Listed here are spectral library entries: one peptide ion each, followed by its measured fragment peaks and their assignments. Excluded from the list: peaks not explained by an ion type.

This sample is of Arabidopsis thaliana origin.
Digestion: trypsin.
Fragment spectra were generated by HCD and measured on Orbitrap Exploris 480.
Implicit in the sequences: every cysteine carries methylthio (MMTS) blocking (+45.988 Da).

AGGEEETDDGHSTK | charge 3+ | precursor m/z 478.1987
(129.066 805) (b2)
(129.103 207) (y1-H2O)
(130.087 118) (y1-NH3)
(147.113 206) (y1)
(159.077 476) (int. GE-CO)
(186.088 271) (b3)
(187.072 699) (int. GE)
(213.088 174) (int. ET-H2O)
(231.098 238) (int. ET)
(241.083 356) (int. EE-H2O)
(244.094 370) (int. GGE)
(248.161 150) (y2)
(259.093 408) (int. EE)
(265.141 115) (y5 2+)
(287.136 87) (a4)
(298.104 88) (int. GEE-H2O)
(315.131 72) (b4)
(316.115 139) (int. GEE)
(322.655 145) (y6 2+)
(335.193 386) (y3)
(373.136 123) (int. GGEE)
(380.169 120) (y7 2+)
(421.687 110) (y8-H2O 2+)
(430.692 293) (y8 2+)
(472.253 155) (y4)
(486.208 383) (y9-H2O 2+)
(495.213 86) (y9 2+)
(529.274 464) (y5)
(550.730 566) (y10-H2O 2+)
(559.735 174) (y10 2+)
(615.252 165) (y11-H2O 2+)
(644.302 501) (y6)
(652.767 135) (y12 2+)
(672.275 62) (y13-H2O 2+)
(672.775 64) (y13-H2O 2+ iso1)
(681.278 170) (y13 2+)
(741.315 75) (y7-H2O)
(759.329 611) (y7)
(842.367 173) (y8-H2O)
(860.377 999) (y8)
(971.414 187) (y9-H2O)
(989.419 545) (y9)
(1100.449 170) (y10-H2O)
(1118.462 226) (y10)
Estimated confidence: 99%